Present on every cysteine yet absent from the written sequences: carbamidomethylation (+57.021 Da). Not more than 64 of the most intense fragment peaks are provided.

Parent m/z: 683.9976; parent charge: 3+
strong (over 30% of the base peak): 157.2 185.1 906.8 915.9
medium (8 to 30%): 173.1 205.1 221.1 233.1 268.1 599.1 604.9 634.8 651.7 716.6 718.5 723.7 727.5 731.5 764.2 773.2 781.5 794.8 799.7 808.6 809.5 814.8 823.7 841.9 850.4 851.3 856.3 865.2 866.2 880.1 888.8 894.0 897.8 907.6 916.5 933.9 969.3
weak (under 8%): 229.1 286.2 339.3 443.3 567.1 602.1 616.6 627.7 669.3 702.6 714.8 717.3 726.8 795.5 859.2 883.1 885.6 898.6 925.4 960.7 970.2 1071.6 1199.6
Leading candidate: IATVEAEHQAMRDYITMA (0.99)
Formula: C87H140N24O29S2
Monoisotopic mass: 2048.9659 Da
Precursor error: +2.4 ppm
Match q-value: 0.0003
Order not shown by the fragments: V4-H8, A10-D13, M17-A18
Peaks accounted for: y2 (221.1); y9 (1071.6); y10 (1199.6); y15²⁺ (883.1); y16²⁺ (933.9); y17²⁺ (969.3); b2 (185.1); b3 (286.2); b8 (851.3); b13²⁺ (726.8); b14²⁺ (808.6); b15²⁺ (865.2); b16²⁺ (915.9); b3-H2O (268.1); a2 (157.2); b16-H2O²⁺ or b16-NH3²⁺ (906.8)

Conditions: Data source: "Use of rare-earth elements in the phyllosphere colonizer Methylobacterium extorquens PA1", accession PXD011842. Material from Methylorubrum extorquens PA1 was analysed. Sample details: strain: PA1; material: bacterial cells. Proteolysis: trypsin. Instrument: Orbitrap Fusion, HCD. Fragments were measured at unit resolution, so match them within 0.5 m/z.